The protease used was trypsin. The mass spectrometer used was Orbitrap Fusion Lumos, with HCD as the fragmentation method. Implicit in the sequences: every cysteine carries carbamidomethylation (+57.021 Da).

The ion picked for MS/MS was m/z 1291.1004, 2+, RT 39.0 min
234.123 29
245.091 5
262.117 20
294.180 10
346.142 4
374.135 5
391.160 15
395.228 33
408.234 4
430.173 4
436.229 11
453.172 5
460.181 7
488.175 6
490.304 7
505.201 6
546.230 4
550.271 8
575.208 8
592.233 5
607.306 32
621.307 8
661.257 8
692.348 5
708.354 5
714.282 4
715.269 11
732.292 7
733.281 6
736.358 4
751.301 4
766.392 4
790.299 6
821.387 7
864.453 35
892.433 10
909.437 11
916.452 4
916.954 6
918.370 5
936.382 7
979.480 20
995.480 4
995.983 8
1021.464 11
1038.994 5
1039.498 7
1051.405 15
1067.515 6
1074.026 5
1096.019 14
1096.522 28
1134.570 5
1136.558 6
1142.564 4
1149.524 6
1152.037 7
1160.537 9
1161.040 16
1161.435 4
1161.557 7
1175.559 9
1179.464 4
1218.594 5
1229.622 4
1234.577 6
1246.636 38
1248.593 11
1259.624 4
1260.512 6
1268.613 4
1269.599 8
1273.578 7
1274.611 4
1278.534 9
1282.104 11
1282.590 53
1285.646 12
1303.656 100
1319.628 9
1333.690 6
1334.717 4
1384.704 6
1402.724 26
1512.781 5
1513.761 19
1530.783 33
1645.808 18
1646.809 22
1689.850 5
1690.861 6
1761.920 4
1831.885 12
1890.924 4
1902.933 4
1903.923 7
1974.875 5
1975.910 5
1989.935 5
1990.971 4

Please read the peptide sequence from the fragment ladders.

Precursor: m/z 1291.1004; charge: 2+; neutral mass: 2580.186 Da.

y ladder as read from the C-terminus, with water plus a proton (19.018) as the base:
y2 294.180: +275.162 = a gap (could be F + K, in either order)
y3 395.228: +101.048 = T
y5 607.306: +212.078 = a gap (could be D + P, in either order)
y6 708.354: +101.048 = T
y7 864.453: +156.099 = R
y8 979.480: +115.027 = D
y 1246.636: +267.156 = unidentified residues
y 1303.656: +57.020 = G
y 1402.724: +99.068 = V
y 1530.783: +128.059 = Q
y 1645.808: +115.025 = D
y 1831.885: +186.077 = W
y 1902.933: +71.048 = A
Remaining mass between the last y ion and MH+: 678.26 = unidentified residues

b-ion series, N-terminus onward, starting at 1.007 (a proton):
b2 262.117: +261.110 = a gap (could be F + N, in either order)
b3 391.160: +129.043 = E
b 505.201: +114.041 = a gap consistent with N, or G + G
b 592.233: +87.032 = S
b 936.382: +344.149 = unidentified residues
b 1051.405: +115.023 = D
b 1179.464: +128.059 = Q
b 1278.534: +99.070 = V
b 1974.875: +696.341 = unidentified residues

From b 592.233, y 1902.933 and the neutral mass: 87.03 = S

What the steps support is <261.110>E<114.041>SSAWDQVG<267.156>DRT<212.078>T<275.162>; they leave the rest open.

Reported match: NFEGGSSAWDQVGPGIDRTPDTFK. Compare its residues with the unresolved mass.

- NF: calculated 261.111, observed 261.110
- GG: calculated 114.043, observed 114.041
- PGI: calculated 267.158, observed 267.156
- PD: calculated 212.080, observed 212.078
- FK: calculated 275.163, observed 275.162
Its calculated mass is 2580.188 Da, and the precursor gives 2580.186.

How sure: confident
Labelled peaks: 234.123 is a2+; 245.091 is b2-NH3+; 262.117 is b2+; 294.180 is y2+; 374.135 is b3-NH3+; 391.160 is b3+; 395.228 is y3+; 430.173 is b4-H2O+; 460.181 is int SAWD; 488.175 is b5-NH3+; 505.201 is b5+; 575.208 is b6-NH3+; 592.233 is b6+; 607.306 is y5+; 661.257 is b7-H2O+; 708.354 is y6+; 732.292 is b8-H2O+; 733.281 is b8-NH3+; 864.453 is y7+; 916.452 is y16++; 916.954 is y16++ isotope; 918.370 is b9-H2O+; 936.382 is b9+; 979.480 is y8+; 995.480 is y18++; 995.983 is y18++ isotope; 1038.994 is y19++; 1039.498 is y19++ isotope; 1051.405 is b10+; 1067.515 is y20++; 1096.019 is y21++; 1096.522 is y21++ isotope; 1152.037 is y22-NH3++; 1160.537 is y22++; 1161.040 is y22++ isotope; 1179.464 is b11+; 1246.636 is y11+; 1260.512 is b12-H2O+; 1278.534 is b12+; 1282.590 is p-NH3++; 1285.646 is y12-H2O+; 1303.656 is y12+; 1384.704 is y13-H2O+; 1402.724 is y13+; 1512.781 is y14-H2O+; 1513.761 is y14-NH3+; 1530.783 is y14+; 1645.808 is y15+; 1646.809 is y15+ isotope; 1831.885 is y16+; 1902.933 is y17+; 1903.923 is y17+ isotope; 1974.875 is b19+